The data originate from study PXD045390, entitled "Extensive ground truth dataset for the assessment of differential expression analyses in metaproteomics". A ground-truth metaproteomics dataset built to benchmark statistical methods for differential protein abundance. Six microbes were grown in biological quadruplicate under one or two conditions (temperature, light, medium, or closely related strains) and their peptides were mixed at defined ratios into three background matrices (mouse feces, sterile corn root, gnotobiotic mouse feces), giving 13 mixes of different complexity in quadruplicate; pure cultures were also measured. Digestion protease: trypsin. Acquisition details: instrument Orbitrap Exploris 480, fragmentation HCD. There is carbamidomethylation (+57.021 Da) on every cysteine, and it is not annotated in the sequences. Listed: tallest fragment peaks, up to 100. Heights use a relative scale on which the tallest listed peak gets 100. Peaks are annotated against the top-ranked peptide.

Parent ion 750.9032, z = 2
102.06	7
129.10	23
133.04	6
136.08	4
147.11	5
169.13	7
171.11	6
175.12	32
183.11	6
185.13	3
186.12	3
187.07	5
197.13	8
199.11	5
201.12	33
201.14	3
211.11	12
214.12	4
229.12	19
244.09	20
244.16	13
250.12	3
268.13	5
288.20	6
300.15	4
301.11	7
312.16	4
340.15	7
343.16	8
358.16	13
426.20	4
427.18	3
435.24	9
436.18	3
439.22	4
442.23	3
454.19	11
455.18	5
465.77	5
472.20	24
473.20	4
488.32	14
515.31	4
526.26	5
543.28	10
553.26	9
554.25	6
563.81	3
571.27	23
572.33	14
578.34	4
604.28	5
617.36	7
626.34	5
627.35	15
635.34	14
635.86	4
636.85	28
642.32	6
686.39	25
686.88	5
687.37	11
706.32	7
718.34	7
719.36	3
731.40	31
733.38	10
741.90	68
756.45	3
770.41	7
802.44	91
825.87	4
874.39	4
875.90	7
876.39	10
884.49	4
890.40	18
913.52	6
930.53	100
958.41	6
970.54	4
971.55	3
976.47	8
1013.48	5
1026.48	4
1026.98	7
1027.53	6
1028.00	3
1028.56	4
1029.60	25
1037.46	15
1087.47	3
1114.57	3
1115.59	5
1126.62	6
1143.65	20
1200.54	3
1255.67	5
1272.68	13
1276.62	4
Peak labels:
175.12,y1
288.20,y2
488.32,y4
617.36,y5
731.40,y6
802.44,y7
930.53,y8
465.77,y8++
1029.60,y9
515.31,y9++
1143.65,y10
572.33,y10++
1272.68,y11
636.85,y11++
229.12,b2
358.16,b3
472.20,b4
571.27,b5
770.41,b7
1013.48,b9
1126.62,y10-NH3
563.81,y10-NH3++
1255.67,y11-NH3
211.11,b2-H2O
340.15,b3-H2O
454.19,b4-H2O
455.18,b4-NH3
553.26,b5-H2O
102.06,a1
201.12,a2
543.28,a5
741.90,precursor-H2O++
186.12,int(NV-CO)
214.12,int(NV)
244.09,int(EN)
343.16,int(VEN)
Candidates, best first:
  EVENVKANESLLR (prob. 0.99)
Mods: none
Formula: C63H109N19O23
Monoisotopic mass: 1499.7944 Da
Precursor mass error: -1.7 ppm